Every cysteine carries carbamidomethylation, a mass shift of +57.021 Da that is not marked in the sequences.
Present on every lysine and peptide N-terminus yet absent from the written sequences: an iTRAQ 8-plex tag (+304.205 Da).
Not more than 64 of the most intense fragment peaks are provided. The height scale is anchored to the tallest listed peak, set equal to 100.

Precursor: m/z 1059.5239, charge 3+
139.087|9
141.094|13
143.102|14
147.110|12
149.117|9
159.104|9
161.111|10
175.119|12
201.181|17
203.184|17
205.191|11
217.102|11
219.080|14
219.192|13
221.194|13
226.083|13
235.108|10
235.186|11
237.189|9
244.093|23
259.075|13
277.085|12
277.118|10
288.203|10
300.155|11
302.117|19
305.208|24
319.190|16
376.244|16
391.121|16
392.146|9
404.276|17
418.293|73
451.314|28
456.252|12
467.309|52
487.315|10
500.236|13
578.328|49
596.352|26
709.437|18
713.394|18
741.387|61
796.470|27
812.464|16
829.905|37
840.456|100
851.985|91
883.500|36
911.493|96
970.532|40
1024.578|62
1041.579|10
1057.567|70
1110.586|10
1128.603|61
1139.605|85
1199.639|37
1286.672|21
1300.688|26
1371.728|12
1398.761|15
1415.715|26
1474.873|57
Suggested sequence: LCYVALDFENEMSM(ox)AAASSSVEK (prob. 0.60); LCYVALDFENEM(ox)SMAAASSSVEK (prob. 0.25)
The peaks do not settle the modification site.
Neutral mass: 3175.550 Da
Interpreted peaks, taking the likeliest candidate: 451.314 [y1+]; 418.293 [b1+]; 578.328 [b2+]; 741.387 [b3+]; 840.456 [b4+]; 911.493 [b5+]; 1024.578 [b6+]; 1139.605 [b7+]; 1286.672 [b8+]; 1415.715 [b9+]; 713.394 [a3+]; 812.464 [a4+]; 883.500 [a5+]; 300.155 [ALD internal]; 392.146 [DFE internal]

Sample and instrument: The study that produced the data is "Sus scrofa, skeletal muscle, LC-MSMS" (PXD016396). Sample organism: Sus scrofa domesticus. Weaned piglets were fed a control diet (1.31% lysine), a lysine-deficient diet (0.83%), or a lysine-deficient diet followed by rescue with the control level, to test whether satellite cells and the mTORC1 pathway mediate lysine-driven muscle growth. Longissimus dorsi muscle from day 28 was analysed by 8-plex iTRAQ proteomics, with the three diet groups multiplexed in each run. Sample details: run type: fraction series; strain: Duroc x Landrace x Large White crossbred; material: longissimus dorsi skeletal muscle; multiplexed diets: control (1.31% lysine), lysine deficiency (0.83% lysine), lysine rescue, pooled reference; fraction: 12. The peptides result from digestion with trypsin. Mass spectrometer: Orbitrap Fusion. Fragmentation method: HCD.